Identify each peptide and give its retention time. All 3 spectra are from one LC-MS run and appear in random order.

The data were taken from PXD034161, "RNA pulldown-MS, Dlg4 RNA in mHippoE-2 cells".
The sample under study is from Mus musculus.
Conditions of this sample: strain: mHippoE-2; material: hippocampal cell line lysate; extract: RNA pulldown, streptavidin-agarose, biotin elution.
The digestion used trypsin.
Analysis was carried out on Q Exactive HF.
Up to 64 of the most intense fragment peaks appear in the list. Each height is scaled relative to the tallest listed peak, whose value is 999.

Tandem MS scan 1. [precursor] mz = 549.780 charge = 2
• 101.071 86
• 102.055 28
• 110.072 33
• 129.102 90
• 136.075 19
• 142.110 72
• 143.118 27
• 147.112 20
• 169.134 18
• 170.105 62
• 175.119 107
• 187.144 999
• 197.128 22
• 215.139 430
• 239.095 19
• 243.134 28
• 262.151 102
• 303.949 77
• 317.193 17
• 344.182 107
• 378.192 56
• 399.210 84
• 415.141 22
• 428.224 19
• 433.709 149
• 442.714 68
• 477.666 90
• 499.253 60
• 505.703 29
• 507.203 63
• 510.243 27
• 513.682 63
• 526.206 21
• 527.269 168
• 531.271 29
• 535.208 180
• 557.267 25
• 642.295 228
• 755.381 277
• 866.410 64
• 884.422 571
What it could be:
- TLELN[+0.9840]QHSR, 99%
Fragment assignments:
• 101.071 86 (imm(Q))
• 102.055 28 (imm(E))
• 110.072 33 (imm(H))
• 129.102 90 (none)
• 136.075 19 (none)
• 142.110 72 (none)
• 143.118 27 (none)
• 147.112 20 (none)
• 169.134 18 (none)
• 170.105 62 (none)
• 175.119 107 (y1)
• 187.144 999 (a2)
• 197.128 22 (b2-H2O)
• 215.139 430 (b2)
• 239.095 19 (none)
• 243.134 28 (int. LE)
• 262.151 102 (y2)
• 303.949 77 (none)
• 317.193 17 (none)
• 344.182 107 (b3)
• 378.192 56 (y6^2+)
• 399.210 84 (y3)
• 415.141 22 (none)
• 428.224 19 (none)
• 433.709 149 (y7-H2O^2+)
• 442.714 68 (y7^2+)
• 477.666 90 (none)
• 499.253 60 (y8^2+)
• 505.703 29 (none)
• 507.203 63 (none)
• 510.243 27 (y4-NH3)
• 513.682 63 (none)
• 526.206 21 (none)
• 527.269 168 (y4)
• 531.271 29 (none)
• 535.208 180 (none)
• 557.267 25 (none)
• 642.295 228 (y5)
• 755.381 277 (y6)
• 866.410 64 (y7-H2O)
• 884.422 571 (y7)
Recorded at 34.4 min

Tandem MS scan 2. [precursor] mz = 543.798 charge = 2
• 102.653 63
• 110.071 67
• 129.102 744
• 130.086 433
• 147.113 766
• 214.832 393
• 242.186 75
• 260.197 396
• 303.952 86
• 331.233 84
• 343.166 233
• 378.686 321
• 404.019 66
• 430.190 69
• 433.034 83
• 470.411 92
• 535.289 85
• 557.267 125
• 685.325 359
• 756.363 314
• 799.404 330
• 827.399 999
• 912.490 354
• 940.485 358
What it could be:
- RAQ[+0.9840]AEQAALK, 90%
Fragment assignments:
• 102.653 63 (none)
• 110.071 67 (none)
• 129.102 744 (y1-H2O)
• 130.086 433 (y1-NH3)
• 147.113 766 (y1)
• 214.832 393 (none)
• 242.186 75 (y2-H2O)
• 260.197 396 (y2)
• 303.952 86 (none)
• 331.233 84 (y3)
• 343.166 233 (b6^2+)
• 378.686 321 (b7^2+)
• 404.019 66 (none)
• 430.190 69 (none)
• 433.034 83 (none)
• 470.411 92 (none)
• 535.289 85 (precursor-NH3^2+)
• 557.267 125 (b5)
• 685.325 359 (b6)
• 756.363 314 (b7)
• 799.404 330 (a8)
• 827.399 999 (b8)
• 912.490 354 (a9)
• 940.485 358 (b9)
Recorded at 28.2 min

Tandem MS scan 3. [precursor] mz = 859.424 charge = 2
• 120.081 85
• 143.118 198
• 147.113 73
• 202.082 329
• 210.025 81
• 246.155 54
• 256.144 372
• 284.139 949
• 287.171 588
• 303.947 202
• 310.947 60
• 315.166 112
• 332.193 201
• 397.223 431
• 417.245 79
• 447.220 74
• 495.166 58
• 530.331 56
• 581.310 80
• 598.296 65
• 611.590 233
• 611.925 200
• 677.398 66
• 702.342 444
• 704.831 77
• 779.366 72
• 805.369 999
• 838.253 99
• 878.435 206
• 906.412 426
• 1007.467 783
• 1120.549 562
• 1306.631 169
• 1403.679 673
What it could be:
- SGGIPWITTPSSSN[+0.9840]GQK, 98%
Fragment assignments:
• 120.081 85 (none)
• 143.118 198 (none)
• 147.113 73 (y1)
• 202.082 329 (b3)
• 210.025 81 (none)
• 246.155 54 (none)
• 256.144 372 (int. PW-CO)
• 284.139 949 (int. PW)
• 287.171 588 (a4)
• 303.947 202 (none)
• 310.947 60 (none)
• 315.166 112 (b4)
• 332.193 201 (y3)
• 397.223 431 (int. IPW)
• 417.245 79 (none)
• 447.220 74 (y4)
• 495.166 58 (none)
• 530.331 56 (none)
• 581.310 80 (none)
• 598.296 65 (b6)
• 611.590 233 (none)
• 611.925 200 (none)
• 677.398 66 (none)
• 702.342 444 (y13^2+)
• 704.831 77 (none)
• 779.366 72 (none)
• 805.369 999 (y8)
• 838.253 99 (none)
• 878.435 206 (none)
• 906.412 426 (y9)
• 1007.467 783 (y10)
• 1120.549 562 (y11)
• 1306.631 169 (y12)
• 1403.679 673 (y13)
Recorded at 69.0 min